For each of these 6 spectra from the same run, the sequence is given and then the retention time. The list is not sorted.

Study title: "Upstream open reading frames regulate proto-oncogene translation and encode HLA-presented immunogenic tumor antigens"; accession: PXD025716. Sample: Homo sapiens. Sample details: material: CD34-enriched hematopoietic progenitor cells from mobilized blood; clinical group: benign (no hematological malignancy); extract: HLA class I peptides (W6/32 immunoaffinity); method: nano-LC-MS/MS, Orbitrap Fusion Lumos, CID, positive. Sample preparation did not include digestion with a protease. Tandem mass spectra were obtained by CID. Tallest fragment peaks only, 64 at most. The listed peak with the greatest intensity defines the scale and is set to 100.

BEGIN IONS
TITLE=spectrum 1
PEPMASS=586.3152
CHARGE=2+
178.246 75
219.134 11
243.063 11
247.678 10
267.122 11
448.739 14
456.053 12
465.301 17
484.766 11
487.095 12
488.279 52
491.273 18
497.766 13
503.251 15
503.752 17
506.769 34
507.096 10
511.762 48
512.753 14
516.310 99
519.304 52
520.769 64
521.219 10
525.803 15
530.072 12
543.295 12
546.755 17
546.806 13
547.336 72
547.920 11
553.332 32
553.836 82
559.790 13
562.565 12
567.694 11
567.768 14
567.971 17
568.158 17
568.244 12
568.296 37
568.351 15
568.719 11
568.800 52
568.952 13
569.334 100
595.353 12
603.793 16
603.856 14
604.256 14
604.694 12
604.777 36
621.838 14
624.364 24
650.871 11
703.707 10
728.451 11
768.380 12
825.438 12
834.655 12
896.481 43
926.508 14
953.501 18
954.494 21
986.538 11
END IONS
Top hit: WPRIASNAGSI
Est. probability: 99%
Explained peaks:
y2: 219.13
b8(2+): 448.74
y10-NH3(2+): 484.77
b10-H2O(2+): 511.76
b10(2+): 520.77
b4: 553.33
b5: 624.36
b7: 825.44
b8: 896.48
b9: 953.50
RT: 49.0 min

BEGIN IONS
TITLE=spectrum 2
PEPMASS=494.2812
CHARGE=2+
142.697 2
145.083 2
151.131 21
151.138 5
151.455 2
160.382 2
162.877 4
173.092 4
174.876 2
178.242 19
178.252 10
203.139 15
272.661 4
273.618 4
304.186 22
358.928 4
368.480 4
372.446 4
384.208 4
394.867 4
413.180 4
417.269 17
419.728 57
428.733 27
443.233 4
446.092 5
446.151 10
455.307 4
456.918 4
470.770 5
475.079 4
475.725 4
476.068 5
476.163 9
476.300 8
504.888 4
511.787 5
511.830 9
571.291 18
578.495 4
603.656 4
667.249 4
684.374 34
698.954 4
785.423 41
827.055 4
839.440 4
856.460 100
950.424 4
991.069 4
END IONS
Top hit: MPTIQITAL
Est. probability: 90%
Not ruled out: GRQQTLTAI, probability 5%
Explained peaks (first sequence):
int TA: 173.09
y2: 203.14
y3: 304.19
y4: 417.27
b4: 443.23
b5: 571.29
b6: 684.37
b7: 785.42
b8-NH3: 839.44
b8: 856.46
RT: 73.5 min

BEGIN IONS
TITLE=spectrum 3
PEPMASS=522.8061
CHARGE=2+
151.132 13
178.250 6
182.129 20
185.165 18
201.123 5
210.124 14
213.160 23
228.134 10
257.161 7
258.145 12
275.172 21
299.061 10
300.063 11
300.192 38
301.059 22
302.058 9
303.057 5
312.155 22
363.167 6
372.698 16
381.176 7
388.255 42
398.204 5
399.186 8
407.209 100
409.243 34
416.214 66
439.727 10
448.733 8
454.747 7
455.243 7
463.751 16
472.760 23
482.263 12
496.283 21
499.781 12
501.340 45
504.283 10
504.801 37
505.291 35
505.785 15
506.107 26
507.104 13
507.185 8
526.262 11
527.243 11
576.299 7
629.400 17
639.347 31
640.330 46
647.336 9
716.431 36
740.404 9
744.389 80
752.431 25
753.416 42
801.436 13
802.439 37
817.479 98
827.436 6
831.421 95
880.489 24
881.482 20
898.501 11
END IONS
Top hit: QVTSQILQK
Est. probability: 99%
Explained peaks:
int VT: 201.12
b2-H2O: 210.12
b2: 228.13
y2-H2O: 257.16
y2-NH3: 258.15
y2: 275.17
b3-NH3: 312.16
y3: 388.26
b4-H2O: 398.20
b4-NH3: 399.19
y7(2+): 409.24
b4: 416.21
y4: 501.34
b5-H2O: 526.26
b5-NH3: 527.24
y5: 629.40
b6-H2O: 639.35
b6-NH3: 640.33
y6: 716.43
b7-H2O: 752.43
b7-NH3: 753.42
y7: 817.48
b8-H2O: 880.49
b8: 898.50
Further peaks fit a co-eluting peptide: VLSPADKTNV (2+), giving b2 213.16, b3 300.19, y5 576.30, y6 647.34, y7 744.39, y8 831.42
RT: 27.4 min

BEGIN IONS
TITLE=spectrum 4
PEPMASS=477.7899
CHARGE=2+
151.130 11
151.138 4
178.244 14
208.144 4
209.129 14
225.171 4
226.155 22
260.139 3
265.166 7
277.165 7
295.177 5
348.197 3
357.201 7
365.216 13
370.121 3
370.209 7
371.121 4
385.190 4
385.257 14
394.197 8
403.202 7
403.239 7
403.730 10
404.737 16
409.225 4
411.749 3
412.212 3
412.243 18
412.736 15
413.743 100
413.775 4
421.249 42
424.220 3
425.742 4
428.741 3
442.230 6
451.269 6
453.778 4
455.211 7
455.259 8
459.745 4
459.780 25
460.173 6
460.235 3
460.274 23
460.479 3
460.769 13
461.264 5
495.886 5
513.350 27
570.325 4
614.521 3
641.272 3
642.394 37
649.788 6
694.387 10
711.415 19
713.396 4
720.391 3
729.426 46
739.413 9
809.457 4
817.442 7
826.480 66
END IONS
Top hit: KPSEKPRL
Est. probability: 99%
Explained peaks:
b2-H2O: 208.14
b2-NH3: 209.13
b2: 226.16
b3-H2O: 295.18
y6(2+): 365.22
y3: 385.26
b7-H2O(2+): 403.24
b7-NH3(2+): 403.73
y7-H2O(2+): 404.74
b7(2+): 412.24
y7(2+): 413.74
b4-H2O: 424.22
b4: 442.23
y4: 513.35
b5: 570.33
y5: 642.39
y6-H2O: 711.42
y6: 729.43
y7-NH3: 809.46
y7: 826.48
RT: 12.8 min

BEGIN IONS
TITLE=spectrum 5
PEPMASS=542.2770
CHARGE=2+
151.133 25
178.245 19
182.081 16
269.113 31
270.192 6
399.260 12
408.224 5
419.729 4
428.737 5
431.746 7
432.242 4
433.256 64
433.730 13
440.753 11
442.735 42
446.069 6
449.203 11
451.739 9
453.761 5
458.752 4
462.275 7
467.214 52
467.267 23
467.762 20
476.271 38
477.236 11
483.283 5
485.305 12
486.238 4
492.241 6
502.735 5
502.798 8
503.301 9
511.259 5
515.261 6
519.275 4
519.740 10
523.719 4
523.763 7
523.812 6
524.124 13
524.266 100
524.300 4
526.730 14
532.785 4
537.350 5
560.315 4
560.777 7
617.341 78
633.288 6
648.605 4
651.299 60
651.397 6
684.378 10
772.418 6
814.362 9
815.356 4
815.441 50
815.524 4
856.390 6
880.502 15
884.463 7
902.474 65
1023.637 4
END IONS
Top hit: RLYPSPTSY
Est. probability: 99%
Explained peaks:
y1: 182.08
y2: 269.11
b2: 270.19
b7(2+): 408.22
b3: 433.26
b8-H2O(2+): 442.74
y4-H2O: 449.20
b8(2+): 451.74
y4: 467.21
b5: 617.34
y6-H2O: 633.29
y6: 651.30
y7: 814.36
b7: 815.44
b8-H2O: 884.46
b8: 902.47
Further peaks fit a co-eluting peptide: LPRAVNTQAL (2+), giving y4 432.24, b5 537.35, b6 651.40, b8 880.50
RT: 37.7 min

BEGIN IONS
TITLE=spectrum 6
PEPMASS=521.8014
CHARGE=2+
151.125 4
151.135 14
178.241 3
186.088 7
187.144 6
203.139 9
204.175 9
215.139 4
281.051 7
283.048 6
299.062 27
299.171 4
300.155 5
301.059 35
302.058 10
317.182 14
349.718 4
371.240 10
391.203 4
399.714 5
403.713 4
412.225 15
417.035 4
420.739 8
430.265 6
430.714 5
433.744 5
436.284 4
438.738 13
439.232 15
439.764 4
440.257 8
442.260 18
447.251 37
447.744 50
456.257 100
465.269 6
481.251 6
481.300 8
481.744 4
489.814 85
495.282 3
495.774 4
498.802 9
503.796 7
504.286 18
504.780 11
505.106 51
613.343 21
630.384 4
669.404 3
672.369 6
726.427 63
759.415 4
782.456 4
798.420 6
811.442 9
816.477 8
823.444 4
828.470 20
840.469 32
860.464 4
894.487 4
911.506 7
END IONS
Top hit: TIRNQINAL
Est. probability: 99%
Explained peaks:
int NA: 186.09
a2: 187.14
y2: 203.14
b2: 215.14
y3-H2O: 299.17
y3-NH3: 300.16
y3: 317.18
b3: 371.24
b7-NH3(2+): 412.23
b7(2+): 420.74
y4: 430.27
b8-H2O(2+): 447.25
b8-NH3(2+): 447.74
b8(2+): 456.26
b5: 613.34
y6: 672.37
b6: 726.43
y7-NH3: 811.44
b7-NH3: 823.44
y7: 828.47
b7: 840.47
b8-NH3: 894.49
b8: 911.51
RT: 34.5 min